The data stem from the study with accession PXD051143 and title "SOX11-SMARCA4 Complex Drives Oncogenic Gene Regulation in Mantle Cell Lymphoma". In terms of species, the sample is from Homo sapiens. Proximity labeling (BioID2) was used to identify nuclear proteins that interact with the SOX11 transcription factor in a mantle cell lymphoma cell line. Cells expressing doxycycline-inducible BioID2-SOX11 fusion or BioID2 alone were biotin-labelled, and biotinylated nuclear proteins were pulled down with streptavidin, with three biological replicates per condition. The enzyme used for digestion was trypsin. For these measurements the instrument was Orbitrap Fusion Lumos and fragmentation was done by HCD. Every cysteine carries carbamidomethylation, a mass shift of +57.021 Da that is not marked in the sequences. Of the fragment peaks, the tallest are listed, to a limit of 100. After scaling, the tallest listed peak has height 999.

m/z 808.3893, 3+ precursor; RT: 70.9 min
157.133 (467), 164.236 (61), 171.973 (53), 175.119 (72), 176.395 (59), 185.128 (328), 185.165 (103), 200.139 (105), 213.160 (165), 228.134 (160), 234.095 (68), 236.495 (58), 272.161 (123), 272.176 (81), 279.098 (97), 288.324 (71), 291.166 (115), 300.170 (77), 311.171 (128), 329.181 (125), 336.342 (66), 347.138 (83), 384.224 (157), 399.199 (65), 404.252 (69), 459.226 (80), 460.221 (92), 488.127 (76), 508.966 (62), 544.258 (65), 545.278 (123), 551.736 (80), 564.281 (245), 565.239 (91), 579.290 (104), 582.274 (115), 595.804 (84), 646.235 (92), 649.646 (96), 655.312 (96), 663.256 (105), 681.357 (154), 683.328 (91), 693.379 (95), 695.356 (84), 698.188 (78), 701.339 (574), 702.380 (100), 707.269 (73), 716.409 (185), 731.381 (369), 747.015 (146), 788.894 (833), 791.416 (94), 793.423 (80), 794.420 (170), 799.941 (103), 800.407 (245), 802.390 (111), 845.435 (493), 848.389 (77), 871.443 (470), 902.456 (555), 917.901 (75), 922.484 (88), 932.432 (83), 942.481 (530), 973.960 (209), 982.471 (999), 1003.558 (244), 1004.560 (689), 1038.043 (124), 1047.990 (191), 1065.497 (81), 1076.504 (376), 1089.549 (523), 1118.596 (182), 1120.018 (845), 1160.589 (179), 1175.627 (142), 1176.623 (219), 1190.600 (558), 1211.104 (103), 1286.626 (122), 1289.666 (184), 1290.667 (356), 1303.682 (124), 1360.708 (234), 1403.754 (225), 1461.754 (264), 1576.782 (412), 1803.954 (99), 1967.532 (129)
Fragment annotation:
291.166	y3 +SGK
404.252	y4 +L
564.281	y5 +C
701.339	y6 +H
800.407	y7 +V
871.443	y8 +A
942.481	y9 +A
1089.549	y10 +F
545.278	y10^2+
1190.600	y11 +T
595.804	y11^2+
1303.682	y12 +L
1360.708	y13 +G
1461.754	y14 +T
731.381	y14^2+
1576.782	y15 +D
788.894	y15^2+
845.435	y16^2+ +I
902.456	y17^2+ +N
982.471	y18^2+ +C
1047.990	y19^2+ +M
1076.504	y20^2+ +G
1120.018	y21^2+ +S
747.015	y21^3+
185.128	b2 +AL
272.161	b3 +S
329.181	b4 +G
460.221	b5 +M
683.328	y6-18
973.960	y18-17^2+
311.171	b4-18
157.133	a2
802.390	parent-18^3+
200.139	int NI-28
228.134	int NI
Candidates:
1. ALSGMCNIDTGLTFAAVHCLSGK, probability 0.99
Molecular formula: C102H167N29O33S3
Calculated mass: 2422.1443 Da
Mass error: +0.7 ppm
Share of listed intensity explained: 62%
Bond coverage: 19 of 22
Source protein: Ribonucleases P/MRP protein subunit POP1 (POP1, Q99575)